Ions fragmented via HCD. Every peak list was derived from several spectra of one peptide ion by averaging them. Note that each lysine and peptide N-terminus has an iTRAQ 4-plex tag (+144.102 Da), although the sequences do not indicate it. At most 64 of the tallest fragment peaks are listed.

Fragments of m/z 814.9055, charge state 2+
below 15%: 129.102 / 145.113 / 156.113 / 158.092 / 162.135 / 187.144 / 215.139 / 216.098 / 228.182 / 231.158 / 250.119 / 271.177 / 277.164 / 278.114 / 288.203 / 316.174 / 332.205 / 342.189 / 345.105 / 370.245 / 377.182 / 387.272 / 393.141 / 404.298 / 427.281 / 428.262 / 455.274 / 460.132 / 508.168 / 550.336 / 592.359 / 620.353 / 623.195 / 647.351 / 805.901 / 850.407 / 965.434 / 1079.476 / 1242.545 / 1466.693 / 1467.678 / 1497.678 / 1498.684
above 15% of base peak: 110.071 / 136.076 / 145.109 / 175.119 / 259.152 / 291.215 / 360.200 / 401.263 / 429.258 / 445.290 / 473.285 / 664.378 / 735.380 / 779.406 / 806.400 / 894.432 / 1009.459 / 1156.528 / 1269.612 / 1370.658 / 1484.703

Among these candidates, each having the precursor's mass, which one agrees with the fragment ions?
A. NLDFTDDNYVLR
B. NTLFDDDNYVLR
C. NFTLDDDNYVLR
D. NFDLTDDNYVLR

B, that is, NTLFDDDNYVLR. b and y ions matched in the spectrum: 14 for A, 20 for B, 16 for C and 14 for D.

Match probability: 99%
Marked peaks:
y5	664.378
y9	1156.528
y1	175.119
y7	894.432
y6	779.406
b2	360.200
b1	259.152
whole tag	145.109
b3	473.285
y8	1009.459
immonium Y	136.076
a3	445.290
y11	1370.658
y10	1269.612
precursor-NH3++	806.400
b5	735.380
precursor-H2O++	805.901
b4	620.353
b2-H2O	342.189
b8	1079.476
y2	288.203
y2-NH3	271.177
b3-H2O	455.274
b7	965.434
a1	231.158
a2	332.205
y4	550.336
y3	387.272
b6	850.407
y1-NH3	158.092
y5-NH3	647.351
a4	592.359
b9	1242.545
NY internal	278.114
y3-NH3	370.245
TL internal	215.139
NYV internal	377.182
DNY internal	393.141
TL-CO internal	187.144
DDN internal	345.105
DDNY internal	508.168
DDDN internal	460.132
NY-CO internal	250.119